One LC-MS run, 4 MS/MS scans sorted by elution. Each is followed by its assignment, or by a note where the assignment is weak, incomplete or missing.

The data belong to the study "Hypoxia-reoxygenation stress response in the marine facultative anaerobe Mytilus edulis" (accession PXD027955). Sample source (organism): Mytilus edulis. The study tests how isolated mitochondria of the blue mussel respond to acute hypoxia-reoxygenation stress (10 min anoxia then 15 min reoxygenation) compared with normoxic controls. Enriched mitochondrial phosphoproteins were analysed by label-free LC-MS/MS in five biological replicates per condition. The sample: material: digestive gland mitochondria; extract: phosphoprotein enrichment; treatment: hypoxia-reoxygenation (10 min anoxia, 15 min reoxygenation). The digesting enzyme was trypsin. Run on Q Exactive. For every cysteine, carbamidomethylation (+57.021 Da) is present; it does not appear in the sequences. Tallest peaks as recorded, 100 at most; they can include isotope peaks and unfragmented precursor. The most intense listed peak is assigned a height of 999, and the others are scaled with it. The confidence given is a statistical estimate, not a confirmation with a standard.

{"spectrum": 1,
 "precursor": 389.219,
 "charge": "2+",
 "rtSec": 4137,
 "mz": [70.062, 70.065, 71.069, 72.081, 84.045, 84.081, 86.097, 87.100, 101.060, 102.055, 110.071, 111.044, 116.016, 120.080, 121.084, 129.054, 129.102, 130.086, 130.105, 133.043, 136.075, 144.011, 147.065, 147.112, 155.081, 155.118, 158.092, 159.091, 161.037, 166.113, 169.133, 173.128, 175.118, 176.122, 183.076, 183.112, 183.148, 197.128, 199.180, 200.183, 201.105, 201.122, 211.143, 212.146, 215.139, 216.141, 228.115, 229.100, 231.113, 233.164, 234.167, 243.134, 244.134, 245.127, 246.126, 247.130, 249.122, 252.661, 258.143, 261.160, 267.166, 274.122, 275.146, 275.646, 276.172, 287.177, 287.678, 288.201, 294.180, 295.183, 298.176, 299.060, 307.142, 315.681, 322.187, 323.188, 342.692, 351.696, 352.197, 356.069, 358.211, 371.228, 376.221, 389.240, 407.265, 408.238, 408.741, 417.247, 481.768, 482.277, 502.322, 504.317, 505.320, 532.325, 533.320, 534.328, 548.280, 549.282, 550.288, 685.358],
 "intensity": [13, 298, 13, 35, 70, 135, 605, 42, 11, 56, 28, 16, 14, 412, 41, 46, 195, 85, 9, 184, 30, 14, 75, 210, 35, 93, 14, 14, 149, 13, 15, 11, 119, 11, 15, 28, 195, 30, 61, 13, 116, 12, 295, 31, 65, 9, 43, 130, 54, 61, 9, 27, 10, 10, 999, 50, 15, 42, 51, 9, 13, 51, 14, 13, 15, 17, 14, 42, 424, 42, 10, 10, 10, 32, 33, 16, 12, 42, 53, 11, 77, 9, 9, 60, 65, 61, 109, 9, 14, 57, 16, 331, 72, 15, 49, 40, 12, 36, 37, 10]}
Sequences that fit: no peptide assigned

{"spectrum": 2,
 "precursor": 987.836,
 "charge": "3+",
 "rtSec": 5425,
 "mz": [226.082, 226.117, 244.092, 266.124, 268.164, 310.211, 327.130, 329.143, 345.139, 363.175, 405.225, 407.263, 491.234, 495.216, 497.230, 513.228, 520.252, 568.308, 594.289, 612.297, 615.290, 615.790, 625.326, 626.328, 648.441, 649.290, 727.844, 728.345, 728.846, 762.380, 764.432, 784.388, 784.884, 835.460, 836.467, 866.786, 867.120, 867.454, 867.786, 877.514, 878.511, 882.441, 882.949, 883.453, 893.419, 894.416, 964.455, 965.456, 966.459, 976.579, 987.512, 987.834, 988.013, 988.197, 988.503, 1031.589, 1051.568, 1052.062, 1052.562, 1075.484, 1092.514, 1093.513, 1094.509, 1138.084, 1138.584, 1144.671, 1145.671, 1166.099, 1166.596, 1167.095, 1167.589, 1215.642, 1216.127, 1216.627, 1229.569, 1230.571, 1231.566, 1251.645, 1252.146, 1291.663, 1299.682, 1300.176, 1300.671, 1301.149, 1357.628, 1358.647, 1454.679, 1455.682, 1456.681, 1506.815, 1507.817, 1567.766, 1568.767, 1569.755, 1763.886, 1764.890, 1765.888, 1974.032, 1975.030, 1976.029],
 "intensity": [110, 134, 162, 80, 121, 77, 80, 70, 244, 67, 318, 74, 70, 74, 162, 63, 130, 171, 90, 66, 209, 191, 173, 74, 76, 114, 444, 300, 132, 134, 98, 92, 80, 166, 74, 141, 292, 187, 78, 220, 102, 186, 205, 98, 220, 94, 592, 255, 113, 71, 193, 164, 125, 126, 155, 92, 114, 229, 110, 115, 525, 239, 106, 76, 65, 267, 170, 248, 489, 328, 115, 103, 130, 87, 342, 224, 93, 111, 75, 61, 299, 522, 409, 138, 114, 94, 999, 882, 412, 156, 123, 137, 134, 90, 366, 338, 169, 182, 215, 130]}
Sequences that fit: no confident match

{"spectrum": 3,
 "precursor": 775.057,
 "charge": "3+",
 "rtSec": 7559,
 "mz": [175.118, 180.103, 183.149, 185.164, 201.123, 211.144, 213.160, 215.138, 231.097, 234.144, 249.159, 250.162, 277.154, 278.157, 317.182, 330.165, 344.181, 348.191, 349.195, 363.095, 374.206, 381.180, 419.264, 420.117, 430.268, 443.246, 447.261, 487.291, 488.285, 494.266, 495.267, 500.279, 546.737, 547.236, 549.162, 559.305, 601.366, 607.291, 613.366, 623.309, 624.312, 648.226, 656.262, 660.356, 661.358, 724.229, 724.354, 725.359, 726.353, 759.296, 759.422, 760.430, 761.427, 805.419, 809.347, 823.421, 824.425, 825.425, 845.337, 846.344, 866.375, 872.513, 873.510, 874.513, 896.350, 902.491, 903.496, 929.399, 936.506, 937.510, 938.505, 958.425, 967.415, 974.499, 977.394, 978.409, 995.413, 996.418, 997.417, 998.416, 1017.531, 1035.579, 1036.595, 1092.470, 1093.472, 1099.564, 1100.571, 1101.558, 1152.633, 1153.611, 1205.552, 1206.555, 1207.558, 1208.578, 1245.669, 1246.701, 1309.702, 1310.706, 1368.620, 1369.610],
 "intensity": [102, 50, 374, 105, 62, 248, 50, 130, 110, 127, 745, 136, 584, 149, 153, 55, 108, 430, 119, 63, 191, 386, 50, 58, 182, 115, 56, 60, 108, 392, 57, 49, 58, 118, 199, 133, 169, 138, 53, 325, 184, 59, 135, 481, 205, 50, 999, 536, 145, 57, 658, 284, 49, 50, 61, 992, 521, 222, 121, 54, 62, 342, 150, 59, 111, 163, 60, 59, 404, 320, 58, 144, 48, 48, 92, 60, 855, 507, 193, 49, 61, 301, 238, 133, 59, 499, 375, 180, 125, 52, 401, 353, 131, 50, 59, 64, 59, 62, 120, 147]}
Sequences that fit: no confident match

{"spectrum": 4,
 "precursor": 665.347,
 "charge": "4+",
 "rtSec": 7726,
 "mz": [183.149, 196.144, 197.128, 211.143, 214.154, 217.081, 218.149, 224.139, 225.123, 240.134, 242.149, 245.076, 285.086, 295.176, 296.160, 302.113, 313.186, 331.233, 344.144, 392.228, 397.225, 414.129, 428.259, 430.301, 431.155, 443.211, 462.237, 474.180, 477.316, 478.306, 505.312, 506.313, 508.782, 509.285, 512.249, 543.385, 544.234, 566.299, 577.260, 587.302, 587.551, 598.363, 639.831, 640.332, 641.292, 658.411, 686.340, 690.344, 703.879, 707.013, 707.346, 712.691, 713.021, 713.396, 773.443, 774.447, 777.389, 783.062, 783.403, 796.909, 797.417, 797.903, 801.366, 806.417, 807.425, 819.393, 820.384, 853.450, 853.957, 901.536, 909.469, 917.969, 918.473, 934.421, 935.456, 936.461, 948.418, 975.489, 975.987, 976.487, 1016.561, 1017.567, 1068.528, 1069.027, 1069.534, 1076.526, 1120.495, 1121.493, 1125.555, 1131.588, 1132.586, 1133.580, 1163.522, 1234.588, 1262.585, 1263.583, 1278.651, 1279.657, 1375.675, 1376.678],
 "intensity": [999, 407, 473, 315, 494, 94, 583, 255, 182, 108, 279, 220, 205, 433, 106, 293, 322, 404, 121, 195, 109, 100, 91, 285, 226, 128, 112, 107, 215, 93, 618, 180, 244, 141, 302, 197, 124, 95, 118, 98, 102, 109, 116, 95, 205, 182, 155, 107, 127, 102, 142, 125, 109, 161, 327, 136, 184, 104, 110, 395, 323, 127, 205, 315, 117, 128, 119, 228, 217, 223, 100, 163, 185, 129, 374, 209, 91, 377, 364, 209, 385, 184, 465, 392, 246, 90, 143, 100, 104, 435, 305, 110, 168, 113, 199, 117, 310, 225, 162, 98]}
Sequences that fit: no confident match
Several fragments fit a peptide of similar m/z: QLAPIWDELGEKFNDKDDIVIAK (4+, m/z 665.10): 218.149 = y2, 242.149 = b2, 313.186 = b3, 331.233 = y3, 430.301 = y4, 543.385 = y5, 658.411 = y6, 773.443 = y7, 901.536 = y8, 1016.561 = y9